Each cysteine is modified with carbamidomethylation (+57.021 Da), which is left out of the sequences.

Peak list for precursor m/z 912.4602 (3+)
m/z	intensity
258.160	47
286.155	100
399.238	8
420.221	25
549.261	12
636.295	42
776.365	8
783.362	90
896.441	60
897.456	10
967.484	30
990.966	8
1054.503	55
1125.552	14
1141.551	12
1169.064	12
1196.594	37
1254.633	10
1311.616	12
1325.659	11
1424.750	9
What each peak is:
420.221  y4
549.261  y5
636.295  y6
783.362  y7
896.441  y8
967.484  y9
1054.503  y10
1125.552  y11
1196.594  y12
1311.616  y13
1169.064  y22(2+)
286.155  b2
399.238  b3
1424.750  b12
258.160  a2
Match: VWLNEIIERDGVDAASALFSESTGR (confidence 0.99)
Modified residues: none
Molecular formula: C119H187N33O41
Intensity explained: 90%
Protein match: Phosphoribosylformylglycinamidine synthase subunit PurL (purL, A0AAJ5VBL7)
Measured neutral mass: 2734.359 Da
Order not shown by the fragments: V1-W2, N4-V12, S22-R25

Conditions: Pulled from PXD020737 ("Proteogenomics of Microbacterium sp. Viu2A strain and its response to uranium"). The biological material was derived from Microbacterium sp. Recorded for this sample: strain: Viu2A. The proteins underwent trypsin digestion. Instrument: Q Exactive HF.